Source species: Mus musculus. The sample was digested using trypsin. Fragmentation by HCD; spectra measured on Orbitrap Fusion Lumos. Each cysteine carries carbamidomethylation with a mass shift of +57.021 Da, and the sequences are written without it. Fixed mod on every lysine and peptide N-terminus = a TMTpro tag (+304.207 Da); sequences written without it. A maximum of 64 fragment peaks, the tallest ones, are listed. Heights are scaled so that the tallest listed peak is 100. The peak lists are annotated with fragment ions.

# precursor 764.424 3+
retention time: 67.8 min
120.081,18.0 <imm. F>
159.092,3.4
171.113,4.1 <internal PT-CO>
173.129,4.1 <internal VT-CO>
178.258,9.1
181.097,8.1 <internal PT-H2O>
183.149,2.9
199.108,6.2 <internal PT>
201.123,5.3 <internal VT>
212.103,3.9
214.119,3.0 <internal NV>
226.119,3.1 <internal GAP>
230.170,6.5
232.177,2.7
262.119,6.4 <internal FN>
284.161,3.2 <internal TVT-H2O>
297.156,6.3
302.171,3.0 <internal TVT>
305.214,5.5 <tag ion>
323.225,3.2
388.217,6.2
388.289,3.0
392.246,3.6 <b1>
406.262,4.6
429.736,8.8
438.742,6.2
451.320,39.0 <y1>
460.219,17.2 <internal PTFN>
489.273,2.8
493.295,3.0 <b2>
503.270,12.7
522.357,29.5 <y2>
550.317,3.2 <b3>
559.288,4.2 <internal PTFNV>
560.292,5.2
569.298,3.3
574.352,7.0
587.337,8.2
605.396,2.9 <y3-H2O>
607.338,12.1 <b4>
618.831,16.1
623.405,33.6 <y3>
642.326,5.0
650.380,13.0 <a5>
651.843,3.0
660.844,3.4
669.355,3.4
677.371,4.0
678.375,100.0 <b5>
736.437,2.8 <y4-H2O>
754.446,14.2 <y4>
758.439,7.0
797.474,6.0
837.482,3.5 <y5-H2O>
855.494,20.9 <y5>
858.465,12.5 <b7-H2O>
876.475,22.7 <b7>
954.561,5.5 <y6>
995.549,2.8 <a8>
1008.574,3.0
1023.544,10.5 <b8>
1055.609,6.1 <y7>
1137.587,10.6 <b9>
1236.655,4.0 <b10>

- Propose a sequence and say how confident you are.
  STGGAPTFNVTVTMTAK
How sure: confident

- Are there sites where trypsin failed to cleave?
  No missed sites.